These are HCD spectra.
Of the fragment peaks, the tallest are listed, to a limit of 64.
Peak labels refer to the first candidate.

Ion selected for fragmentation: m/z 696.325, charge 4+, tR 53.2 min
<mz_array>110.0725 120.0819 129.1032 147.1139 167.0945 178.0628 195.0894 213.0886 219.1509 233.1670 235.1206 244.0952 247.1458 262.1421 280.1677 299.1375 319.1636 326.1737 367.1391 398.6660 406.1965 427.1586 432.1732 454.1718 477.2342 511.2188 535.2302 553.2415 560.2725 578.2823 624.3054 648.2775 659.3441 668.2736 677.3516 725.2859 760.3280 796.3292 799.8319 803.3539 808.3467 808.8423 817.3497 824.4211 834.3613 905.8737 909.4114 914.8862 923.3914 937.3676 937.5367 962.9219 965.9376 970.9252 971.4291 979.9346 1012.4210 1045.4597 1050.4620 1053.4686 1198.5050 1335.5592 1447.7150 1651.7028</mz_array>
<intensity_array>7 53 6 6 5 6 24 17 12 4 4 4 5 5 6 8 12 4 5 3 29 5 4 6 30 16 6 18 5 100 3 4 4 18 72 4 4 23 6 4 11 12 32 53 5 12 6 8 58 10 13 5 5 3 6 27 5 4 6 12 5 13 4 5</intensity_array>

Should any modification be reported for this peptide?
Yes. Mods: carbamidomethylation on C9.

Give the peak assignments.
147.1139,y1 +K
262.1421,y2 +D
319.1636,y3 +G
406.1965,y4 +S
477.2342,y5 +A
578.2823,y6 +T
677.3516,y7 +V
824.4211,y8 +F
1447.7150,y14
195.0894,b2 +HG
1012.4210,b9
1198.5050,b10 +W
1335.5592,b11 +H
760.3280,b13^2 +PS
817.3497,b14^2 +N
923.3914,b16^2 +PD
979.9346,b17^2 +L
1053.4686,b18^2 +F
129.1032,y1-H2O
560.2725,y6-H2O
659.3441,y7-H2O
808.3467,b14-H2O^2
808.8423,b14-NH3^2
914.8862,b16-NH3^2
970.9252,b17-H2O^2
971.4291,b17-NH3^2
167.0945,a2
213.0886,int(PD)
219.1509,int(FV-CO)
235.1206,int(HP)
244.0952,int(DQ)
247.1458,int(FV)
299.1375,int(PSN)
326.1737,int(PDL)
511.2188,int(PSNPD)
624.3054,int(PSNPDL)
110.0725,H immonium
120.0819,F immonium

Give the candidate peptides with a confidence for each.
HGDSVDQLC[+57.0215]WHPSNPDLFVTASGDK
Probability correct: 0.99
Could also be: none

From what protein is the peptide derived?
THO complex subunit 3 (THOC3, Q96J01), residues 98 to 122.

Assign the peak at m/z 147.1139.
The ion observed at m/z 147.1139 is y1. It represents the last residue (K), charge 1+.

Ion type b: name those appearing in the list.
b2, b9, b10, b11, b13, b14, b16, b17 and b18.